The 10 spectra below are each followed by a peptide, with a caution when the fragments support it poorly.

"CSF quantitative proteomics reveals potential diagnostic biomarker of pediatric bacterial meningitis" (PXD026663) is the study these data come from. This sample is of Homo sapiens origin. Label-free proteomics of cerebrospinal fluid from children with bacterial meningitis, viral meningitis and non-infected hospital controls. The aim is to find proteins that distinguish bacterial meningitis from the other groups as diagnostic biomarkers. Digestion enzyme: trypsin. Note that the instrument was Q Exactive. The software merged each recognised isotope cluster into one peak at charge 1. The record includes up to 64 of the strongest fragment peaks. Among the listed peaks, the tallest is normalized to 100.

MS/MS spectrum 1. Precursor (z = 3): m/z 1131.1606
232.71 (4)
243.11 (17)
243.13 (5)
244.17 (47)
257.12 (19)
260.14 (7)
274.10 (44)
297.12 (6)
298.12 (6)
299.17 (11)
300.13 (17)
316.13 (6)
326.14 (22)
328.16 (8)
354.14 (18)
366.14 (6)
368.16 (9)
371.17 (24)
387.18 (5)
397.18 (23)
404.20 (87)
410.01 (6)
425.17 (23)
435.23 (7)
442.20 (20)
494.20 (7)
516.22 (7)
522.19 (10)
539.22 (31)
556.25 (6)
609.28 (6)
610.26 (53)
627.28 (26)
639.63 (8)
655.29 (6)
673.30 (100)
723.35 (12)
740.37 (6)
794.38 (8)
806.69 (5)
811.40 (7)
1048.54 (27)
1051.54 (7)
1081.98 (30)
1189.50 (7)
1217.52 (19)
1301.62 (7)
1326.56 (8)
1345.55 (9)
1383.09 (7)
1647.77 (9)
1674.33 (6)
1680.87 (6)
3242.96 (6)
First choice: GGGQAANALAFGNSWQ(deam)EETRPGC(cam)GATEPGDC(cam)PK
How sure: 45%
Alternatives: GGGQAANALAFGN(deam)SWQEETRPGC(cam)GATEPGDC(cam)PK [25%]
Same sequence; the site is what is uncertain.
What each peak is under the best match:
* 243.11 = internal GGQ
* 244.17 = y2
* 257.12 = internal GQA
* 299.17 = internal NAL
* 300.13 = b4
* 316.13 = internal WQ(deam)
* 328.16 = internal GQAA
* 354.14 = b5-NH3
* 371.17 = b5
* 404.20 = y3
* 425.17 = b6-NH3
* 442.20 = b6
* 516.22 = y10++
* 539.22 = b7-NH3
* 556.25 = b7
* 609.28 = b8-H2O
* 610.26 = b8-NH3
* 627.28 = b8
* 655.29 = y6-H2O
* 673.30 = y6
* 723.35 = b9-NH3
* 740.37 = b9
* 794.38 = b10-NH3
* 811.40 = b10
* 1326.56 = y24++
* 1345.55 = y13
* 1383.09 = y25++

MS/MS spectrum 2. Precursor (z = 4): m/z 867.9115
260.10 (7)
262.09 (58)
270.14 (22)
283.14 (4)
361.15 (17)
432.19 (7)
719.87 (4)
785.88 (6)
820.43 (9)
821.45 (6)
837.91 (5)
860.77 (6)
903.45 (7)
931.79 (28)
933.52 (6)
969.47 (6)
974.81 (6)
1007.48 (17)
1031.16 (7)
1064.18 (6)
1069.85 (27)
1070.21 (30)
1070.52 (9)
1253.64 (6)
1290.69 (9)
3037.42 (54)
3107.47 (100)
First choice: TC(cam)VADESAENC(cam)DKSLHTLFGDK(cam)LC(cam)TVATLR
How sure: 25%
Alternatives: TC(cam)VADESAENC(cam)DKSLHTLFGD(cam)KLC(cam)TVATLR [10%]
Same sequence; the site is what is uncertain.
What each peak is under the best match:
* 260.10 = internal C(cam)V
* 262.09 = b2
* 361.15 = b3
* 432.19 = b4
* 820.43 = y7
* 931.79 = y24+++
* 933.52 = y8
* 974.81 = y25+++
* 1069.85 = y28+++
* 1253.64 = y21++
* 1290.69 = y11
* 3037.42 = y26

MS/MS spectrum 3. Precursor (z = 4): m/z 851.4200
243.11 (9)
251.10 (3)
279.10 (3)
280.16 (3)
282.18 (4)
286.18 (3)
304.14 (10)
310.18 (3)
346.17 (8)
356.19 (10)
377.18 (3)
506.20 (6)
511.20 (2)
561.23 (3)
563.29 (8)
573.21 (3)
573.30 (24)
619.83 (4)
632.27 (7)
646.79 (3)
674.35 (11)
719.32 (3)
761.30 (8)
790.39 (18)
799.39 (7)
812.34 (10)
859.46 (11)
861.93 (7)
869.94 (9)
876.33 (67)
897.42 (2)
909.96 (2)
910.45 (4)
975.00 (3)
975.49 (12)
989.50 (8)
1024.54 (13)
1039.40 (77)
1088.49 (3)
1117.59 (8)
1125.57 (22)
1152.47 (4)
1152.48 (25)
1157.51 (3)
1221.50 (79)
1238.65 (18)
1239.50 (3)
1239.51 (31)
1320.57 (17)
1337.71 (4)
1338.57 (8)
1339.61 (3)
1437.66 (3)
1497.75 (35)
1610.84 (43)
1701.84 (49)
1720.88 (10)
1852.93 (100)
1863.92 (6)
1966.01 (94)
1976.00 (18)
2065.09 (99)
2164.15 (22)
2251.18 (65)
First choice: RM(ox)PC(cam)AEDYLSVVLNQLC(cam)VLHEK(cam)TPVSDR
How sure: 80%
What each peak is:
* 243.11 = internal NQ
* 251.10 = internal DY-CO
* 279.10 = internal DY
* 286.18 = internal SVV
* 304.14 = b2
* 356.19 = internal LNQ
* 377.18 = y3
* 511.20 = b8-H2O++
* 561.23 = b4
* 563.29 = y9++
* 573.30 = y5
* 619.83 = y10++
* 632.27 = b5
* 674.35 = y6
* 719.32 = b12++
* 761.30 = b6
* 812.34 = b7-CH4SO
* 859.46 = y7
* 869.94 = y14++
* 876.33 = b7
* 910.45 = b22+++
* 975.00 = y16-NH3++
* 1024.54 = y17-NH3++
* 1039.40 = b8
* 1117.59 = y19-NH3++
* 1125.57 = y9
* 1152.48 = b9
* 1221.50 = b10-H2O
* 1238.65 = y10
* 1239.51 = b10
* 1320.57 = b11-H2O
* 1337.71 = y11
* 1338.57 = b11
* 1437.66 = b12
* 1497.75 = y12
* 1610.84 = y13
* 1701.84 = parent++
* 1720.88 = y14-H2O
* 1852.93 = y15
* 1966.01 = y16
* 2065.09 = y17
* 2164.15 = y18
* 2251.18 = y19

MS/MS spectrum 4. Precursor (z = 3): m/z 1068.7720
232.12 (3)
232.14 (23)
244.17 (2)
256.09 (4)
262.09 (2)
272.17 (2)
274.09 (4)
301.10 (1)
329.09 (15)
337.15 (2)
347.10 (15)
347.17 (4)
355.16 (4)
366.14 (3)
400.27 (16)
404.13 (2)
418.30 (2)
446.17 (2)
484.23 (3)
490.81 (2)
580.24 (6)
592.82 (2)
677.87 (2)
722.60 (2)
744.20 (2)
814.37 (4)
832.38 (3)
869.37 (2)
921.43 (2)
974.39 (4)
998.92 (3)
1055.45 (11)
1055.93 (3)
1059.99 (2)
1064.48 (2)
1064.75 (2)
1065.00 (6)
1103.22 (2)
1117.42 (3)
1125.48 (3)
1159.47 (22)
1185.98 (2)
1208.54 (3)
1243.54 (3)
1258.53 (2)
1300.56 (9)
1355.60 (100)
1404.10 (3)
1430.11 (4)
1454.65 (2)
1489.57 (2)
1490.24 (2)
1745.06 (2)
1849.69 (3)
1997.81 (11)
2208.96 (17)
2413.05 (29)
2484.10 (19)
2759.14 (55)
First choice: EGC(cam)VC(cam)DAGFVLSGDTC(cam)VPVGQC(cam)GC(cam)LHDGR plus a sodium ion in place of a proton (+21.982 Da), site not determined
How sure: 90%
What each peak is:
* 232.14 = y2
* 262.09 = internal TC(cam)
* 329.09 = b3-H2O
* 347.10 = b3
* 347.17 = y3
* 404.13 = internal C(cam)DAG
* 446.17 = b4
* 484.23 = y4
* 580.24 = y10++
* 814.37 = y7
* 974.39 = y8
* 1055.45 = y19++
* 1159.47 = y10
* 1258.53 = y11
* 1355.60 = y12
* 1454.65 = y13
* 1489.57 = b14
* 2208.96 = y20
* 2413.05 = y22
* 2484.10 = y23
* 2759.14 = y25

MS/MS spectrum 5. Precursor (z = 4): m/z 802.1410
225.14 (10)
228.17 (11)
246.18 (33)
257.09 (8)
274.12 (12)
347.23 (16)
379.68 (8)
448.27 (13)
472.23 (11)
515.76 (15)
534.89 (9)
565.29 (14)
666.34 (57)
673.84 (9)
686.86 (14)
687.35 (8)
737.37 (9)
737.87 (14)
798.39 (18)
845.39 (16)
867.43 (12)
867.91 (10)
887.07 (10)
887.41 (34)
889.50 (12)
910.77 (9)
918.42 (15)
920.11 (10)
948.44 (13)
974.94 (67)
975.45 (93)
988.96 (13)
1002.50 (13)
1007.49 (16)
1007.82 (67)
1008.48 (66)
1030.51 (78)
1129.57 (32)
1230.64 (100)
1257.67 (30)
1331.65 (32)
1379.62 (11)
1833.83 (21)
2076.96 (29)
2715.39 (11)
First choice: GKWERPFEVKDTEEEDFH(cam)VDQVTTVK
How sure: 45%
Alternatives: GKWERPFEVKDTEEE(cam)DFHVDQVTTVK [15%]; GKWERPFEVKDTEEED(cam)FHVDQVTTVK [10%]
Same sequence; the site is what is uncertain.
What each peak is under the best match:
* 228.17 = y2-H2O
* 246.18 = y2
* 347.23 = y3
* 448.27 = y4
* 472.23 = internal WER
* 515.76 = b8++
* 565.29 = b9++
* 686.86 = b11++
* 737.37 = b12++
* 737.87 = y12++
* 887.07 = b21+++
* 889.50 = y8
* 920.11 = b22+++
* 974.94 = y16++
* 1007.49 = y24+++
* 1030.51 = b8
* 1129.57 = b9
* 1230.64 = y10
* 1257.67 = b10
* 1379.62 = b22++
* 1833.83 = y15
* 2076.96 = y17

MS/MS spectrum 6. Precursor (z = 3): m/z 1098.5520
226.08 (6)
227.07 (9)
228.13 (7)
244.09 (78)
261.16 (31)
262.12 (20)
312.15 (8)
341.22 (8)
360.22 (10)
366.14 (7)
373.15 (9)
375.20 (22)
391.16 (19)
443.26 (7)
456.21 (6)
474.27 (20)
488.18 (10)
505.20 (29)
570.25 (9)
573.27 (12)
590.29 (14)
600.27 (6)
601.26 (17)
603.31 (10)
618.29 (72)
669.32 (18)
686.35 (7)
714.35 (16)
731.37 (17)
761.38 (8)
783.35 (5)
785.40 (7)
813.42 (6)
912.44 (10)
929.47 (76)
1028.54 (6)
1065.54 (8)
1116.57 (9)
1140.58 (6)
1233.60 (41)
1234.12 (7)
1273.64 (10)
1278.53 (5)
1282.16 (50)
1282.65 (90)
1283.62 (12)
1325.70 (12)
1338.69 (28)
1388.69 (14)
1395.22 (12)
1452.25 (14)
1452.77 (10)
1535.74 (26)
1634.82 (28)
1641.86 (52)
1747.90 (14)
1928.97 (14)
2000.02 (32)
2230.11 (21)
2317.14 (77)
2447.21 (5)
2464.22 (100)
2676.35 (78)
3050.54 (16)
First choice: DQFNLIVFSTEATQW(diox)RPSLVPASAENVNK
How sure: 85%
Monoisotopic mass: 3292.6364 Da
What each peak is:
* 226.08 = b2-H2O
* 227.07 = b2-NH3
* 228.13 = internal NL
* 244.09 = b2
* 261.16 = y2
* 262.12 = internal FN
* 341.22 = internal NLI
* 360.22 = y3
* 373.15 = b3-H2O
* 375.20 = internal FNL
* 391.16 = b3
* 456.21 = internal PASAE
* 474.27 = y4
* 488.18 = b4-NH3
* 505.20 = b4
* 570.25 = internal PASAEN
* 590.29 = a5
* 600.27 = b5-H2O
* 601.26 = b5-NH3
* 603.31 = y5
* 618.29 = b5
* 714.35 = b6-NH3
* 731.37 = b6
* 761.38 = y7
* 813.42 = b7-NH3
* 912.44 = y9-NH3
* 929.47 = y9
* 1028.54 = y10
* 1325.70 = y13
* 1338.69 = y24++
* 1395.22 = y25++
* 1452.25 = y26++
* 1928.97 = y17
* 2000.02 = y18
* 2230.11 = y20
* 2317.14 = y21
* 2464.22 = y22
* 2676.35 = y24
* 3050.54 = y27

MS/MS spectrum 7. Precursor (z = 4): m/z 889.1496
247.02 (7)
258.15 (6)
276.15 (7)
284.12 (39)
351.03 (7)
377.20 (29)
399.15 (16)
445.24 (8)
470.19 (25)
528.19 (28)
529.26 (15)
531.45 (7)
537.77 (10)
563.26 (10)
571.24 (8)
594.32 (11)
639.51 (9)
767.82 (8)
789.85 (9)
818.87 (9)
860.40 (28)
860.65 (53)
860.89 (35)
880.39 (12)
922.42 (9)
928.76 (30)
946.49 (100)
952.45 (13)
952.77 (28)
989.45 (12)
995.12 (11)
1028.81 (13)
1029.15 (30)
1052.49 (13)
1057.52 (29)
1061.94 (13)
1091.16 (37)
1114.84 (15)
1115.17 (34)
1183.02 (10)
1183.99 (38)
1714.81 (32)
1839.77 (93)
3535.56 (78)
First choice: DPADASEAHESSSR(me)GEAGAPGEEDIQGPTKADTEK
How sure: 10%
Alternatives: DPADASE(me)AHESSSRGEAGAPGEEDIQGPTKADTEK [10%]; DPADASEAHESSSRGE(me)AGAPGEEDIQGPTKADTEK [10%]; DPADASEAHE(me)SSSRGEAGAPGEEDIQGPTKADTEK [10%]
Same sequence; the site is what is uncertain.
What each peak is under the best match:
* 258.15 = y2-H2O
* 276.15 = y2
* 284.12 = b3
* 377.20 = y3
* 399.15 = b4
* 445.24 = y8++
* 470.19 = b5
* 528.19 = internal PGEED
* 529.26 = y10-NH3++
* 537.77 = y10++
* 563.26 = y5
* 571.24 = b17+++
* 594.32 = y11++
* 860.40 = y34++++
* 860.65 = y34++++ iso1
* 946.49 = y9
* 1028.81 = y30+++
* 1029.15 = y30+++ iso1
* 1052.49 = y31+++
* 1057.52 = y10-NH3
* 1061.94 = b22++
* 1183.99 = b24++
* 1714.81 = y16
* 1839.77 = b19

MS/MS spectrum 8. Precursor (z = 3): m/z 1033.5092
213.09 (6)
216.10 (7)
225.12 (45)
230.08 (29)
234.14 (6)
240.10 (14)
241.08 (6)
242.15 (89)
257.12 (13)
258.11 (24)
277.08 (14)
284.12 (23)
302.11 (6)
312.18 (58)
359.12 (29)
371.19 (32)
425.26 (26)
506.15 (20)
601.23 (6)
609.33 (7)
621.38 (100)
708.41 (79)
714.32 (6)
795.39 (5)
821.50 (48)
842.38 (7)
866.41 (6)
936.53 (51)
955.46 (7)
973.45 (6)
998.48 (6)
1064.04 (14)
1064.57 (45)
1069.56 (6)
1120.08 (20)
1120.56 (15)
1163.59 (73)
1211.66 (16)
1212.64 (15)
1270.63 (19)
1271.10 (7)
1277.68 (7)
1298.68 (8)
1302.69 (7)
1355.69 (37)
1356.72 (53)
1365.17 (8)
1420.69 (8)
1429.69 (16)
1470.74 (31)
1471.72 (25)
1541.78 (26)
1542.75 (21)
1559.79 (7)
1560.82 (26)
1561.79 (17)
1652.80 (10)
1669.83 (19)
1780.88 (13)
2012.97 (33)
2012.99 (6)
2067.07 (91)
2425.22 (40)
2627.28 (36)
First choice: LQETSN(deam)WLLSQQQADGSFQDLSPVIHR
How sure: 85%
Monoisotopic mass: 3097.5105 Da
What each peak is:
* 216.10 = internal SQ
* 225.12 = b2-NH3
* 240.10 = internal QE-H2O
* 242.15 = b2
* 257.12 = internal QQ
* 258.11 = internal QE
* 302.11 = internal N(deam)W
* 312.18 = y2
* 371.19 = b3
* 425.26 = y3
* 621.38 = y5
* 708.41 = y6
* 821.50 = y7
* 936.53 = y8
* 998.48 = y18-NH3++
* 1120.08 = y20++
* 1211.66 = y10
* 1270.63 = y22++
* 1298.68 = y11
* 1355.69 = y12
* 1429.69 = b12
* 1470.74 = y13
* 1541.78 = y14
* 1652.80 = y15-NH3
* 1669.83 = y15
* 2012.97 = y18
* 2425.22 = y21
* 2627.28 = y23

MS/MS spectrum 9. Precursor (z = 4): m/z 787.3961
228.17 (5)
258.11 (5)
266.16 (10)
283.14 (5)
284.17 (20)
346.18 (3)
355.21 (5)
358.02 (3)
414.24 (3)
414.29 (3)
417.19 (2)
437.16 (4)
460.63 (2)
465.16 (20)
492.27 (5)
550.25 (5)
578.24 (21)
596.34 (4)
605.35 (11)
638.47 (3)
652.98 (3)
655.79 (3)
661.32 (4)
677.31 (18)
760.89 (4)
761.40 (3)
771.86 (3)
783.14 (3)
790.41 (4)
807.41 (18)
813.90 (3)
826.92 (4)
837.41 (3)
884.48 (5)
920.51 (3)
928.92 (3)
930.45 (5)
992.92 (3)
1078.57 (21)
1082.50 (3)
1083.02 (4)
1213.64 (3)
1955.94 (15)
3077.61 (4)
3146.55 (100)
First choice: none found

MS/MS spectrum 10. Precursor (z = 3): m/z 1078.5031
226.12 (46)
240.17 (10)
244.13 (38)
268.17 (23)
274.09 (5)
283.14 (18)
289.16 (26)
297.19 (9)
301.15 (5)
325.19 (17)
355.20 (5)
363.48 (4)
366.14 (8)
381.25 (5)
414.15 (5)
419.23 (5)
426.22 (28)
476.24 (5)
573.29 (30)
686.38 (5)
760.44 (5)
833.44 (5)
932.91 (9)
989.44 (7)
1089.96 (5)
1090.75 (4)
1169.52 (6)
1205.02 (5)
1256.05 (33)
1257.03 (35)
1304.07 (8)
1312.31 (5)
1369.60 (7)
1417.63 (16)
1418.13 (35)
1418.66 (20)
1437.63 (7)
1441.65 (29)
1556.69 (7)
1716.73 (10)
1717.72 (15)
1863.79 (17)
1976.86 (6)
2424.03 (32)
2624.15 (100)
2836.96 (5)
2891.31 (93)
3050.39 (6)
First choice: GVSVGPILSSSASDIFC(cam)DN(-nh3)ENGPNFLFHNR
How sure: 25%
Alternatives: GVSVGPILSSSASDIFC(cam)DNEN(-nh3)GPNFLFHNR [25%]; GVSVGPILSSSASDIFC(cam)DNENGPN(-nh3)FLFHNR [25%]
Same sequence; the site is what is uncertain.
What each peak is under the best match:
* 226.12 = b3-H2O
* 244.13 = b3
* 268.17 = internal GPI
* 289.16 = y2
* 325.19 = b4-H2O
* 381.25 = internal GPIL
* 426.22 = y3
* 573.29 = y4
* 686.38 = y5
* 833.44 = y6
* 1089.96 = y18++
* 1256.05 = y22++
* 1304.07 = y23-NH3++
* 1417.63 = y25++
* 1418.13 = y25++ iso1
* 1437.63 = y26-NH3++
* 1441.65 = y12
* 1556.69 = y13
* 1716.73 = y14
* 1863.79 = y15
* 1976.86 = y16
* 2424.03 = y21
* 2624.15 = y23
* 2891.31 = y26